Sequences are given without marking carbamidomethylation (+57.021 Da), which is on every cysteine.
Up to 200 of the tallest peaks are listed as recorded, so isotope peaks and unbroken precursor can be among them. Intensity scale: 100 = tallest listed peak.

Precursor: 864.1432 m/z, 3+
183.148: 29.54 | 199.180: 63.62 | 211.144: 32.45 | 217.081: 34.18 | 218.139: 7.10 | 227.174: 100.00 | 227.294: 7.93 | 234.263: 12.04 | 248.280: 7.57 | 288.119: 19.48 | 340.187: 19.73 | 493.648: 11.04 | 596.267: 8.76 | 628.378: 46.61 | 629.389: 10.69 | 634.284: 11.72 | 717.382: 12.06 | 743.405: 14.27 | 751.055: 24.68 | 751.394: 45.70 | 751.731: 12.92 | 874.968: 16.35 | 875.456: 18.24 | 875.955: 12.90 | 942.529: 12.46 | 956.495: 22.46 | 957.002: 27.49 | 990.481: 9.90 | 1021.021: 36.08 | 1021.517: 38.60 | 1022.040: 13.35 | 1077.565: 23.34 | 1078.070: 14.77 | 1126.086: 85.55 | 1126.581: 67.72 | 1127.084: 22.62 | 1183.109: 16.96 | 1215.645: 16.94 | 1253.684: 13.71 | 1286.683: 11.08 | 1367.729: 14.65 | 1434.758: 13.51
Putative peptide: LLLPLEYMAIFALCAKDPVKER
Est. probability: 0.99
Elemental formula: C120H196N28O31S2; Monoisotopic mass: 2589.4063 Da; Precursor error: +0.6 ppm; Matched intensity: 83%; Protein: Sister chromatid cohesion protein PDS5 homolog A (PDS5A, Q29RF7); Measured neutral mass: 2589.408 Da; Residues the ladder does not order: M8-I10, L13-C14, A15-K16, P18-R22
Labelled peaks: 628.378 [y5], 743.405 [y6], 942.529 [y8], 1215.645 [y10], 1286.683 [y11], 717.382 [y12++], 874.968 [y15++], 956.495 [y16++], 1021.021 [y17++], 1077.565 [y18++], 1126.086 [y19++], 751.055 [y19+++], 227.174 [b2], 1022.040 [b18-NH3++], 199.180 [a2], 183.148 [LP-CO internal], 211.144 [LP internal], 340.187 [PLE internal], 634.284 [PLEYM internal], 629.389 [y5 iso1], 751.394 [y19+++ iso1], 751.731 [y19+++ iso2], 875.456 [y15++ iso1], 875.955 [y15++ iso2], 957.002 [y16++ iso1], 1021.517 [y17++ iso1], 1078.070 [y18++ iso1], 1126.581 [y19++ iso1], 1127.084 [y19++ iso2]

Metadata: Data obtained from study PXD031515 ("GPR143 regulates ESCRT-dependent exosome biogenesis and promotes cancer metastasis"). Sample organism: Homo sapiens. Measurements were performed with Q Exactive as the instrument.